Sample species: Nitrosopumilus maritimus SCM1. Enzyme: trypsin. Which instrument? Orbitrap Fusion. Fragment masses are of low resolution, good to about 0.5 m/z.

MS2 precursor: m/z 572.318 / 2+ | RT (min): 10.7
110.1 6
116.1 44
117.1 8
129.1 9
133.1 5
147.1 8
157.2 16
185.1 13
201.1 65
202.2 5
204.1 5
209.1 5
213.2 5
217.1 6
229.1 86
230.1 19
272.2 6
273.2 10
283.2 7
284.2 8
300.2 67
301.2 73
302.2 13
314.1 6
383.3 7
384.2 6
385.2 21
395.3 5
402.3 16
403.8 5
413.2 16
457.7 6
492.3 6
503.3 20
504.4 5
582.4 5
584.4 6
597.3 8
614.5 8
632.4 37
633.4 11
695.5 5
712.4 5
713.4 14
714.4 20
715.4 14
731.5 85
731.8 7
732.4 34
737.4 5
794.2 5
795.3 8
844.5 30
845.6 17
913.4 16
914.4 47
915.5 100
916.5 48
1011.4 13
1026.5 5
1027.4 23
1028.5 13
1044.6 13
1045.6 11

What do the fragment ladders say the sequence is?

The neutral mass of the precursor (m/z 572.318, 2+) is 1142.621 Da.

From the C-terminus, the y series, with water plus one proton (19.018) as its origin:
y1 147.1: +128.1 = K/Q
y2 204.1: +57.0 = G
y3 301.2: +97.1 = P
y4 402.3: +101.1 = T
y5 503.3: +101.0 = T
y6 632.4: +129.1 = E
y7 731.5: +99.1 = V
y8 844.5: +113.0 = L/I
y9 915.5: +71.0 = A
y10 1044.6: +129.1 = E
MH+ exceeds the last y ion by 99.0, corresponding to V

b ladder, read from the N-terminal end, beginning with a proton (1.007):
b2 229.1: +228.1 = a mass that would fit D + L/I, or E + V, or M + P, or N + N
b3 300.2: +71.1 = A
b4 413.2: +113.0 = L/I

Sequence matched: VEAIVETTPGK (theoretical mass 1142.618 Da). The mass differences alone cannot distinguish L from I or K from Q.

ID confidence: firm, 99%
Peak annotations: 147.1 (y1), 204.1 (y2), 301.2 (y3), 402.3 (y4), 503.3 (y5), 632.4 (y6), 731.5 (y7), 844.5 (y8), 915.5 (y9), 1044.6 (y10), 229.1 (b2), 300.2 (b3), 413.2 (b4), 129.1 (y1-H2O), 283.2 (y3-H2O), 284.2 (y3-NH3), 713.4 (y7-H2O), 1026.5 (y10-H2O), 395.3 (b4-H2O), 201.1 (a2), 272.2 (a3), 385.2 (a4 or y4-NH3), 714.4 (y7-NH3 or a7), 504.4 (y5 M+1), 633.4 (y6 M+1), 845.6 (y8 M+1), 916.5 (y9 M+1), 1045.6 (y10 M+1)